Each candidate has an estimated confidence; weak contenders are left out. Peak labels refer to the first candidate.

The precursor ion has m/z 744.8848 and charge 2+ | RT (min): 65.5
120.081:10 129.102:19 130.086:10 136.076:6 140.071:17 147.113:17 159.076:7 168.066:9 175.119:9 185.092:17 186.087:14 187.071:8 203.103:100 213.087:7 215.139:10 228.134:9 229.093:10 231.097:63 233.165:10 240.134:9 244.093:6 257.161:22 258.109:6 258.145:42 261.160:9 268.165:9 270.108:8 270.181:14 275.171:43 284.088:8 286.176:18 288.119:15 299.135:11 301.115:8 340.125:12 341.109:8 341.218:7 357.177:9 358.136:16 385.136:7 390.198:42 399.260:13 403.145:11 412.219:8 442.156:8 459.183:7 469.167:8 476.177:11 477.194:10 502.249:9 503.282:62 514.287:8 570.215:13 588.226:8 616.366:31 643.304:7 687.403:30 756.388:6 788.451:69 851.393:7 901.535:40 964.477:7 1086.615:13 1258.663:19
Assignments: 147.11 -> y1 | 275.17 -> y2 | 390.20 -> y3 | 503.28 -> y4 | 616.37 -> y5 | 687.40 -> y6 | 788.45 -> y7 | 901.54 -> y8 | 1086.62 -> y10 | 1258.66 -> y12 | 231.10 -> b2 | 288.12 -> b3 | 403.15 -> b4 | 588.23 -> b6 | 129.10 -> y1-H2O | 130.09 -> y1-NH3 | 257.16 -> y2-H2O | 258.15 -> y2-NH3 | 213.09 -> b2-H2O | 270.11 -> b3-H2O | 385.14 -> b4-H2O | 442.16 -> b5-H2O | 570.22 -> b6-H2O | 203.10 -> a2 | 159.08 -> internal-EG-CO | 186.09 -> internal-GQ | 187.07 -> internal-EG | 215.14 -> internal-IT | 244.09 -> internal-DQ | 268.17 -> internal-ITA-H2O | 286.18 -> internal-ITA | 301.12 -> internal-DGQ | 357.18 -> internal-LDQ | 358.14 -> internal-GDGQ | 399.26 -> internal-ITAI
Ranked matches:
1. TEGDGQITAILDQK (secure, 99%)
Chemical formula: C62H105N17O25 | Calculated mass: 1487.7468 Da | Explained intensity: 75% | Bond coverage: 11 of 13 | From protein: Protein RUFY3 (RUFY3, Q7L099) | Precursor neutral mass: 1487.755 Da | Stretches of unproven order: T1-E2, G5-Q6

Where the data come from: Sample species: Homo sapiens. Conditions of this sample: clinical group: histologically normal; time: fetal; material: brain; extract: basic reversed-phase peptide fractionation; method: basic reversed-phase fractionation, LTQ Orbitrap Elite; fraction: 18. The fragments were produced by HCD.